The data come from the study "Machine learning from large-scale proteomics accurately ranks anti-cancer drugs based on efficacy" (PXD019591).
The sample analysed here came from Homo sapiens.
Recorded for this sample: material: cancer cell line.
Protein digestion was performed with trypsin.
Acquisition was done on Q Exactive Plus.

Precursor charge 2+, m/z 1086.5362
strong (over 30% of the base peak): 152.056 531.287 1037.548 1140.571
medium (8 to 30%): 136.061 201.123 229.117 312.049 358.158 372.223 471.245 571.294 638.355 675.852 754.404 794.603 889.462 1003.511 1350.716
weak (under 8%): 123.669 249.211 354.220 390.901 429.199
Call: DLELALS(+79.97)PIHNSSALPTTGR
Conf.: very likely
Monoisotopic mass: 2171.0624 Da | Error: -2.1 ppm | Explained intensity: 68% | Backbone bonds with an ion: 8 of 19 | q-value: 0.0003 | Source protein: Serine/threonine-protein kinase greatwall (MASTL, Q96GX5) | Species: Homo sapiens | Precursor neutral mass: 2171.058 Da
Fragment ions:
ion	m/z
y5	531.287
y9	889.462
y10	1003.511
y11	1140.571
y13	1350.716
y13(2+)	675.852
b2	229.117
b3	358.158
b4	471.245
a2	201.123
parent-98(2+)	1037.548